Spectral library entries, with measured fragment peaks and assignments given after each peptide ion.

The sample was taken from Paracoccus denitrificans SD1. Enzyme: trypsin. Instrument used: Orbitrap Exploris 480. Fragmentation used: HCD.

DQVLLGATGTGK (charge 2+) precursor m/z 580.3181
84.0451	11	imm Q-NH3
84.0814	15	imm K-NH3
86.0970	22	imm L/I
88.0401	5	a1
97.3666	5	?
101.0711	8	imm Q
110.0719	10	?
120.0808	2	?
129.0661	6	GA internal
129.1024	11	y1-H2O
130.0863	6	y1-NH3
133.0609	25	?
136.0757	9	?
143.1178	5	?
147.1127	8	y1
158.0923	7	?
159.0772	4	TG internal
159.0919	7	?
168.0762	7	?
169.0605	5	?
175.1192	10	?
185.1650	4	VL-CO internal
186.0875	11	?
201.1233	2	?
204.1345	7	y2
213.1600	2	VL internal
216.0973	5	a2
226.0819	7	b2-H2O
227.0660	11	b2-NH3
235.1189	4	?
240.1339	10	?
244.0927	100	b2
267.1429	2	?
268.1298	8	?
285.1558	5	?
302.0973	4	?
305.1842	4	y3
337.1494	2	?
343.1613	42	b3
345.2247	20	?
362.2023	10	y4
382.1716	6	?
383.1552	11	?
443.2246	2	?
456.2416	9	b4
460.2506	19	?
463.2517	9	y5
534.2863	5	y6
569.2327	2	?
570.7855	23	?
571.7790	4	?
573.3362	16	?
591.3099	38	y7
686.3835	2	y8-H2O
688.3641	13	?
704.3934	39	y8
733.3954	6	?
759.3994	12	?
817.4772	40	y9
861.4545	5	?
874.4257	14	?
916.5426	21	y10
973.4855	2	?
1030.4999	2	?
ID confidence: 99%

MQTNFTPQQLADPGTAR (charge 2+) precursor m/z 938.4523
149.0742	5	?
175.1189	4	y1
216.0983	6	TN internal
226.1182	3	PQ internal
230.1139	1	QT internal
243.0799	4	b2-NH3
246.1560	2	y2
249.1232	2	FT internal
260.1062	17	b2
262.1189	1	NF internal
343.1434	2	b3-H2O
345.1544	2	TNF-H2O internal
354.1780	3	PQQ internal
361.1533	6	b3
363.1657	7	TNF internal
419.1927	1	?
429.1784	2	?
440.1587	1	?
446.2043	4	?
447.1951	2	?
457.1852	2	b4-H2O
458.1750	2	b4-NH3
464.2142	4	TNFT internal
467.2617	2	PQQL internal
475.1962	3	b4
491.2256	1	QTNF internal
501.2777	100	y5
557.2383	3	?
558.2282	2	?
560.2213	2	?
575.2495	2	?
577.2305	1	?
577.3162	4	?
577.8055	3	?
594.2726	3	a5
595.2614	1	?
604.2542	2	b5-H2O
605.2405	2	b5-NH3
616.3062	8	y6
622.2655	7	b5
627.8284	1	y12++
636.3027	2	?
653.3264	8	PQQLAD internal
678.2939	2	?
687.3461	7	y7
688.2587	3	?
705.2994	5	b6-H2O
706.2887	5	b6-NH3
723.3146	5	b6
754.3756	2	?
800.4270	8	y8
910.5158	2	?
928.4854	6	y9
929.4775	4	?
930.4633	2	?
1056.5413	2	y10
1118.5332	2	?
1136.5686	3	y11-NH3
1153.5961	72	y11
1210.6195	2	?
1254.6445	18	y12
1401.7108	7	y13
1515.7538	4	y14
1616.8027	5	y15
ID confidence: 99%

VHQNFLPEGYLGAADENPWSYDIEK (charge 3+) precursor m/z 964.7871
227.1025	9	PE internal
237.1345	9	b2
245.0762	5	DE internal
256.1445	5	?
258.1445	7	y2-H2O
276.1551	10	y2
284.1216	18	PEG internal
301.1506	4	?
315.1295	5	GAAD internal
365.1929	6	b3
389.2389	8	y3
390.1763	4	QNF internal
419.1911	16	?
447.1866	9	PEGY internal
479.2355	5	b4
504.2657	20	y4
511.7563	8	b9++
519.2499	19	y8++
532.2786	6	?
560.2712	9	PEGYL internal
579.2897	8	?
593.2867	11	b10++
598.3128	5	a5
617.2924	5	PEGYLG internal
621.7971	4	?
626.3041	24	b5
640.3207	6	?
649.2577	9	PWSYD internal
664.3410	5	?
667.3281	17	y5
678.3412	10	b12++
688.3320	5	?
711.3923	11	a6
713.8564	5	b13++
722.3632	10	b6-NH3
739.3874	100	b6
754.3608	33	y6
762.3421	4	PWSYDI internal
857.4268	4	?
874.3914	9	?
891.3879	6	?
940.4406	13	y7
1003.4395	4	?
1022.5049	30	b9
1037.4926	81	y8
1077.4916	5	y19++
1117.4792	8	?
1151.5360	27	y9
1157.5796	6	a10
1168.5472	4	b10-NH3
1185.5680	44	b10
1262.5631	5	y10-H2O
1263.5629	6	y10-NH3
1280.5784	15	y10
1298.6525	16	b11
1355.6748	8	b12
1395.6063	33	y11
1426.7109	8	b13
1466.6431	27	y12
1537.6746	9	y13
1577.6897	5	?
1594.7021	39	y14
1707.7834	7	y15
1855.8583	8	b17
ID confidence: 99%

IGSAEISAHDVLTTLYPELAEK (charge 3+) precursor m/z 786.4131
171.1126	21	b2
175.1190	5	?
185.0922	6	?
185.1285	5	LA internal
187.1444	10	LT-CO internal
197.1286	5	LT-H2O internal
215.1390	7	LT internal
227.1027	12	PE internal
240.1340	8	b3-H2O
258.1444	14	b3
276.1559	6	y2
283.1760	4	?
298.1757	5	?
311.1714	6	b4-H2O
314.1704	4	AEI internal
329.1821	4	b4
340.1871	14	PEL internal
343.6907	9	y6++
345.1408	6	GSAE internal
347.1927	16	y3
411.1636	4	SAHD internal
411.2240	7	PELA internal
425.2209	5	y7++
440.2145	4	b5-H2O
458.2241	6	b5
460.2760	15	y4
482.2274	7	b10-H2O++
491.2348	16	b10++
510.2349	4	?
526.7715	15	?
540.2659	10	PELAE internal
540.7675	11	b11++
583.3129	4	?
589.3168	6	y5
597.3105	5	b12++
623.3138	9	?
638.8318	5	b13-H2O++
639.3351	8	?
680.3488	13	?
686.3714	100	y6
689.3574	10	b14-H2O++
703.3318	6	?
751.4249	5	?
815.4295	5	?
849.4348	65	y7
865.4722	5	?
866.4427	5	b9
868.3804	4	?
951.5179	4	?
962.5195	26	y8
967.4483	8	?
981.4595	10	b10
1050.5447	7	y19++
1063.5656	21	y9
1080.5325	30	b11
1094.0566	6	y20++
1122.5753	13	y21++
1164.6116	28	y10
1193.6158	15	b12
1277.6860	14	y11
1359.6829	5	?
1376.7653	5	y12
1377.7181	8	?
1491.7902	5	y13
ID confidence: 99%

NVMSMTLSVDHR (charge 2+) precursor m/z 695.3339
97.3632	3	?
101.0713	18	?
104.0532	17	imm M
110.0718	9	imm H
127.0862	3	?
129.1019	5	?
136.0757	17	?
141.1019	7	?
143.1179	30	?
147.1121	3	?
157.1332	4	?
169.0975	9	?
171.1129	11	?
175.1188	24	y1
185.1284	10	?
186.1235	100	a2
200.1029	5	?
201.1228	6	LS internal
214.1184	69	b2
219.0795	5	MS internal
229.1184	4	?
256.1654	3	?
290.1452	5	?
292.1282	5	?
299.1710	15	?
312.1775	86	y2
327.2015	3	?
328.1309	3	b3-NH3
345.1585	16	b3
363.1659	3	?
370.2064	5	?
414.1795	10	b4-H2O
427.2020	8	y3
432.1908	6	b4
523.2564	5	y9++
526.2715	5	y4
588.7797	8	y10++
613.3047	20	y5
632.5938	5	?
632.9299	4	?
643.3056	6	?
653.2866	16	?
683.7714	3	?
712.2903	9	?
726.3903	17	y6
767.3062	6	?
767.8101	11	?
768.3111	18	?
785.4200	3	?
827.4360	31	y7
857.8504	7	?
893.3608	7	?
899.3550	11	?
948.4908	3	?
949.4714	4	?
958.4811	18	y8
1019.5208	3	?
1020.5248	5	?
1027.4856	5	?
1036.4185	9	?
1045.5089	50	y9
1091.5635	4	?
1158.5293	5	y10-H2O
1176.5485	51	y10
ID confidence: 99%

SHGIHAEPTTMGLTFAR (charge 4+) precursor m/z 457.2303
143.1179	10	GI-CO internal
158.0923	3	y1-NH3
171.1129	6	GI internal
175.1190	25	y1
181.0973	6	PT-H2O internal
195.0880	3	HG internal
199.1072	5	PT internal
208.0713	5	?
215.1392	4	LT internal
221.1286	11	TF-CO internal
225.0978	21	b2
229.1299	9	y2-NH3
246.1560	24	y2
247.6397	9	y4++
249.1227	5	TF internal
252.6360	4	?
264.1333	15	?
266.6344	10	b5++
272.1607	5	GLT internal
282.1178	4	b3
282.1449	9	?
302.1543	7	b6++
323.1605	4	?
323.6866	10	y6-H2O++
352.6765	4	?
366.6746	27	b7++
376.1979	4	y3-NH3
393.2241	55	y3
395.2018	5	b4
415.1996	14	b8++
443.7141	3	?
450.2434	4	?
465.7251	15	b9++
477.2494	3	y4-NH3
485.2309	12	?
493.2458	3	?
493.7434	3	?
494.2734	100	y4
494.7382	4	?
498.2377	38	?
504.2585	5	?
507.2434	43	b10-H2O++
516.2491	20	b10++
532.2612	10	b5
572.7627	6	b11-H2O++
588.2664	5	?
589.3462	4	y5-H2O
592.2673	3	?
601.2712	9	b12-H2O++
603.2985	8	b6
607.3565	12	y5
610.2794	15	b12++
646.3655	25	y6-H2O
664.3762	46	y6
704.3470	3	a7
714.3305	4	b7-H2O
732.3413	47	b7
777.4070	6	y7-H2O
795.4183	5	y7
912.4268	6	b9-H2O
930.4434	4	b9
1013.4802	10	b10-H2O
1031.4847	6	b10
1219.5503	4	b12
ID confidence: 99%